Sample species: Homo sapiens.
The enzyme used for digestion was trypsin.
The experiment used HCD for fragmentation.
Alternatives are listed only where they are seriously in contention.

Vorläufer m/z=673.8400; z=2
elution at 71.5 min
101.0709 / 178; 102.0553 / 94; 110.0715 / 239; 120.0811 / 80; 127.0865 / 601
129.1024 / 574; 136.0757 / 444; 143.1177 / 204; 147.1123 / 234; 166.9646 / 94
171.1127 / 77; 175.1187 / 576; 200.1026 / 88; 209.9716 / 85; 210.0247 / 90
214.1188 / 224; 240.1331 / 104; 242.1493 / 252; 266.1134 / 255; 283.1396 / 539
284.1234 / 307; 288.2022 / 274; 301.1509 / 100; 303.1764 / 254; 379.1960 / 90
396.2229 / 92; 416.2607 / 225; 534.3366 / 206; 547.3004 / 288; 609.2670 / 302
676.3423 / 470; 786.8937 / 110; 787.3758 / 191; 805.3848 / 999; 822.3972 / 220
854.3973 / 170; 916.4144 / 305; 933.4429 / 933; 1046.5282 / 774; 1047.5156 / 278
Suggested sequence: [Carbamyl]-EKLQEEMLQR (confidence 99%)
Modifications: carbamylation on the N-terminus
Theoretical neutral mass: 1345.6660 Da
From protein: Vimentin (VIM, P08670)
Position in protein: 187-196
Precursor neutral mass: 1345.665 Da
Assignments:
m/z 175.1187: y1
m/z 303.1764: y2
m/z 416.2607: y3
m/z 547.3004: y4
m/z 676.3423: y5
m/z 805.3848: y6
m/z 933.4429: y7
m/z 1046.5282: y8
m/z 301.1509: b2
m/z 787.3758: y6-H2O
m/z 916.4144: y7-NH3
m/z 283.1396: b2-H2O
m/z 284.1234: b2-NH3
m/z 396.2229: b3-H2O
m/z 242.1493: LQ internal
m/z 101.0709: imm. Q
m/z 102.0553: imm. E